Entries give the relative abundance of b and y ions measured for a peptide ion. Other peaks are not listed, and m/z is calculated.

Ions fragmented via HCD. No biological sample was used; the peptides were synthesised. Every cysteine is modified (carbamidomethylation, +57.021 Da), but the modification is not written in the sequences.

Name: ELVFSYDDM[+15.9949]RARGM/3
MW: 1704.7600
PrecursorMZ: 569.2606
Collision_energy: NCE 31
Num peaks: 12
150.0583 6 y1
243.1339 21 b2
342.2024 3 b3
369.1809 14 y6^2
426.6944 5 y7^2
484.2079 4 y8^2
565.7395 19 y9^2
609.2555 71 y10^2
682.7897 100 y11^2
732.3239 46 y12^2
737.3546 1 y6
788.8660 1 y13^2

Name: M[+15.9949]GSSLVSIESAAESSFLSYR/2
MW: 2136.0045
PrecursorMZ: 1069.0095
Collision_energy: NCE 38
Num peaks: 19
175.1190 61 y1
205.0641 100 b2
292.0962 30 b3
338.1823 13 y2
379.1282 22 b4
425.2143 30 y3
492.2122 19 b5
538.2984 19 y4
685.3668 18 y5
772.3988 17 y6
859.4308 70 y7
988.4734 19 y8
1059.5105 55 y9
1130.5476 41 y10
1217.5797 78 y11
1346.6223 76 y12
1459.7063 27 y13
1546.7384 93 y14
1645.8068 23 y15

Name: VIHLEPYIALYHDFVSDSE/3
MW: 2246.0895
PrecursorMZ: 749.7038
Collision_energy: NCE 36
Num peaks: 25
148.0604 74 y1
213.1598 2 b2
235.0925 63 y2
345.2027 3 b6^2
350.1194 4 y3
350.2187 100 b3
426.7343 2 b7^2
437.1514 2 y4
463.3027 29 b4
483.2764 3 b8^2
518.7949 3 b9^2
536.2198 1 y5
575.3370 1 b10^2
592.3453 44 b5
683.2883 3 y6
689.3981 6 b6
725.3981 2 b12^2
782.9116 13 b13^2
852.4614 15 b7
856.4457 4 b14^2
935.3741 1 y8
965.5455 7 b8
1036.5826 9 b9
1149.6666 6 b10
1312.7300 4 b11

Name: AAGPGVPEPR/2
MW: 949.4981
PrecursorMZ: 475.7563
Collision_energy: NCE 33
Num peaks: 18
143.0815 6 b2
175.1190 2 y1
200.1030 3 b3
272.1717 34 y2
297.1557 1 b4
299.1714 1 y5^2
354.1772 2 b5
376.2085 13 y7^2
401.2143 1 y3
404.7192 1 y8^2
440.2378 1 y9^2
453.2456 3 b6
498.2671 100 y4
597.3355 5 y5
654.3569 14 y6
751.4097 8 y7
808.4312 9 y8
879.4683 1 y9

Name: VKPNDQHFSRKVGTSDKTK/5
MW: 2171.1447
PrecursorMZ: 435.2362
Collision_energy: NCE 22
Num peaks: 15
147.1128 15 y1
188.6314 13 y3^2
228.1707 65 b2
376.2554 12 y3
402.8982 13 y11^3
451.9210 20 y12^3
491.2824 11 y4
497.6073 25 y13^3
540.2935 34 y14^3
554.2933 38 b5
578.6358 31 y15^3
605.3098 10 b10^2
616.6501 100 y16^3
649.0010 10 y17^3
677.3779 16 y12^2

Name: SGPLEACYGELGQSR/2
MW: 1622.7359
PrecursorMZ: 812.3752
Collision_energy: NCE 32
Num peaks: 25
145.0608 1 b2
175.1190 4 y1
242.1135 35 b3
262.1510 5 y2
355.1976 9 b4
390.2096 3 y3
447.2310 18 y4
484.2402 10 b5
535.2402 1 y9^2
555.2773 5 b6
560.3151 17 y5
689.3577 7 y6
691.8221 1 y12^2
715.3079 2 b7
740.3484 16 y13^2
746.3792 43 y7
768.8592 1 y14^2
878.3713 2 b8
909.4424 38 y8
1064.4353 1 b10
1069.4731 65 y9
1140.5103 100 y10
1269.5529 51 y11
1382.6368 10 y12
1479.6897 1 y13

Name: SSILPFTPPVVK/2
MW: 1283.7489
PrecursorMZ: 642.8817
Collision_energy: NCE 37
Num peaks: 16
147.1128 4 y1
175.0713 7 b2
246.1812 4 y2
288.1554 27 b3
345.2496 1 y3
401.2395 2 b4
442.3024 13 y4
442.7657 8 y8^2
498.2922 1 b5
499.3077 1 y9^2
539.3552 100 y5
640.4028 22 y6
787.4713 8 y7
884.5240 40 y8
997.6081 3 y9
1110.6921 1 y10

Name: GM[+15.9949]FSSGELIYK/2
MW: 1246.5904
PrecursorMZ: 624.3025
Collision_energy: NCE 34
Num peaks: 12
147.1128 44 y1
205.0641 100 b2
310.1761 68 y2
352.1326 10 b3
423.2602 25 y3
439.1646 6 b4
536.3442 18 y4
665.3868 4 y5
722.4083 22 y6
809.4404 44 y7
896.4724 70 y8
1043.5408 73 y9